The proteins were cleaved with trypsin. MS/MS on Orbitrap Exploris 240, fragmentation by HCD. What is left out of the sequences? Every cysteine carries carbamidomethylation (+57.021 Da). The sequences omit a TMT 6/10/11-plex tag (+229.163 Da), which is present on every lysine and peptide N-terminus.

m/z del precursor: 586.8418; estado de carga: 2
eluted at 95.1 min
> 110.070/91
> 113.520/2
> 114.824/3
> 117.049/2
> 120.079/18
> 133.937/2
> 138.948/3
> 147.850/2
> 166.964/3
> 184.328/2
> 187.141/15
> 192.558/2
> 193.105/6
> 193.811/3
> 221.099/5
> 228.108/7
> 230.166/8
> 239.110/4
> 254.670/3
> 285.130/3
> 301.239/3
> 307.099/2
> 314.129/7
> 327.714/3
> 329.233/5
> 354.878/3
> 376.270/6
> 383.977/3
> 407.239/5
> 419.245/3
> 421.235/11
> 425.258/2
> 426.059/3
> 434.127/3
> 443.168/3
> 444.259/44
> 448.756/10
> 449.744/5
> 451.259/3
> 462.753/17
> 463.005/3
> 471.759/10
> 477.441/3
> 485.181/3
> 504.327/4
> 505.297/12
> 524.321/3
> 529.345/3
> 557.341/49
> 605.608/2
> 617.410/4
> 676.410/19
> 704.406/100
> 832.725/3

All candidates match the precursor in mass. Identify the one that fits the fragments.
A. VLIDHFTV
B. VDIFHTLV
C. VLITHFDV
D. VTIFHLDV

B (VDIFHTLV). The b and y ion matches total 1 for A, 6 for B, 1 for C and 1 for D.

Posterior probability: 0.90
Matched peaks: Imm-H 110.07 | Imm-F 120.08 | int(HT-H2O) 221.10 | tag ion 230.17 | int(HT) 239.11 | int(FH) 285.13 | a1 301.24 | b1 329.23 | b5^2+ 421.24 | b2 444.26 | y4-H2O 451.26 | b6-H2O^2+ 462.75 | b6^2+ 471.76 | a3 529.35 | b3 557.34 | a4 676.41 | b4 704.41